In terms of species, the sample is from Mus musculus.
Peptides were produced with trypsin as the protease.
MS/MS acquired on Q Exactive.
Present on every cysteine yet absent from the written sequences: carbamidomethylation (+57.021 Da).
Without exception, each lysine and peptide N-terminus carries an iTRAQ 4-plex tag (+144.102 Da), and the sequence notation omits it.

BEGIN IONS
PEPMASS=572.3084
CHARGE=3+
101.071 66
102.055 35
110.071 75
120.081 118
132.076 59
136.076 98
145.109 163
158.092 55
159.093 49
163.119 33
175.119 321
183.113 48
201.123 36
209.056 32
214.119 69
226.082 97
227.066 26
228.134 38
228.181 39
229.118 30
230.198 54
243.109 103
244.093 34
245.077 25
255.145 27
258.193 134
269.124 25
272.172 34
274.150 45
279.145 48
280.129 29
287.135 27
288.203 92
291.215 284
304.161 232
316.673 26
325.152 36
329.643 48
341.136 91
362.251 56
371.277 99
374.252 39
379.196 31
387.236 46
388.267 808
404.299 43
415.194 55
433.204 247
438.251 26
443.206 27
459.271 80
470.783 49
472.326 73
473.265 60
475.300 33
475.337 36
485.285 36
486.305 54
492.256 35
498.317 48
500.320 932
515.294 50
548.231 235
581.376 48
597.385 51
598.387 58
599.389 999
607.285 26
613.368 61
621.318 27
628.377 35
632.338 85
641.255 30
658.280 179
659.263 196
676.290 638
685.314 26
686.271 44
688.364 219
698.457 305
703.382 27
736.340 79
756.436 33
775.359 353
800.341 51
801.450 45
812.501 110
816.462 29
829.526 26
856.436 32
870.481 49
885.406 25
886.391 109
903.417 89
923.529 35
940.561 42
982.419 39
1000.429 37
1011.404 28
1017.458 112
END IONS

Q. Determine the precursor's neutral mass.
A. 1713.903 Da, from (m/z − 1.00728) × 3.

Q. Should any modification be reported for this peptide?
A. No, none.

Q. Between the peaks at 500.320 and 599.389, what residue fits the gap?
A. Difference 99.069, in line with valine (V) (residue mass 99.068).

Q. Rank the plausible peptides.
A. ILEVVNQVQDEER
Reliability: 0.99

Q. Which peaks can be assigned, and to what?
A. immonium Q (101.071), immonium E (102.055), cleaved tag (145.109), y1-NH3 (158.092), y1 (175.119), int. EV-CO (201.123), int. VN (214.119), int. DE-H2O (227.066), int. QV (228.134), int. EV (229.118), a1 (230.198), int. NQ (243.109), int. QD (244.093), int. DE (245.077), b1 (258.193), y2-NH3 (287.135), y2 (304.161), y5-H2O(2+) (329.643), b2 (371.277), y3-H2O (415.194), y3 (433.204), y7-H2O(2+) (443.206), a3 (472.326), b3 (500.320), y4 (548.231), b4-H2O (581.376), b4 (599.389), y5-H2O (658.280), y5-NH3 (659.263), y5 (676.290), b5 (698.457), y6 (775.359), b6 (812.501), y7-H2O (885.406), y7-NH3 (886.391), y7 (903.417), b7-NH3 (923.529), b7 (940.561), y8-NH3 (1000.429), y8 (1017.458)